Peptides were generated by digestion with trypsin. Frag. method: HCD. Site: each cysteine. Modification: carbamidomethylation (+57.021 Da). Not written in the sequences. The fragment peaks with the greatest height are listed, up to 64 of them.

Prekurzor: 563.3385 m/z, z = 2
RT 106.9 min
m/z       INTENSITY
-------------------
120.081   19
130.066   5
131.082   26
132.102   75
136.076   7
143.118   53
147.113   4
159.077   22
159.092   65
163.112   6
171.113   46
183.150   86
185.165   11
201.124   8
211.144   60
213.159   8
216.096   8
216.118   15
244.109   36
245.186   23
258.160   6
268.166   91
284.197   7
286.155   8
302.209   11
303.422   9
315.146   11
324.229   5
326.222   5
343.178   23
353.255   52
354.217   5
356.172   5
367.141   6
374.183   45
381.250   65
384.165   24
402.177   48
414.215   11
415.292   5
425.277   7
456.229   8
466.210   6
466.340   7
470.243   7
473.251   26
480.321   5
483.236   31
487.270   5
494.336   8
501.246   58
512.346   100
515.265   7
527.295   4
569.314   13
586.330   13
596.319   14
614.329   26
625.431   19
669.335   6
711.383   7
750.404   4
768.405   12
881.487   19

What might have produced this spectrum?
SAGWVIPIGLL, very strong, 99%

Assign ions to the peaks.
132.10 (y1); 245.19 (y2); 302.21 (y3); 415.29 (y4); 512.35 (y5); 625.43 (y6); 159.08 (b2); 216.10 (b3); 402.18 (b4); 501.25 (b5); 614.33 (b6); 711.38 (b7); 881.49 (b9); 284.20 (y3-H2O); 384.17 (b4-H2O); 483.24 (b5-H2O); 596.32 (b6-H2O); 131.08 (a2); 374.18 (a4); 473.25 (a5); 143.12 (int. IG-CO); 171.11 (int. IG); 183.15 (int. IP-CO); 185.17 (int. VI-CO); 211.14 (int. IP); 213.16 (int. VI); 244.11 (int. GW); 258.16 (int. WV-CO); 268.17 (int. PIG); 286.16 (int. WV); 315.15 (int. AGW); 324.23 (int. IPI); 343.18 (int. GWV); 381.25 (int. IPIG); 414.22 (int. AGWV); 159.09 (immonium W)

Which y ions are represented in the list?
y1, y2, y3, y4, y5 and y6.

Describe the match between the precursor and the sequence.
The theoretical value, m/z 563.3370, yields a relative error of +2.7 ppm.

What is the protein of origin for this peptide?
Serotransferrin (Tf, Q921I1, Mus musculus), residues 144 to 154; number of other genes with the same peptide: 1.

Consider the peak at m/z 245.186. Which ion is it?
You are looking at y2 at m/z 245.186, which corresponds to the last 2 residues (LL), charge 1+.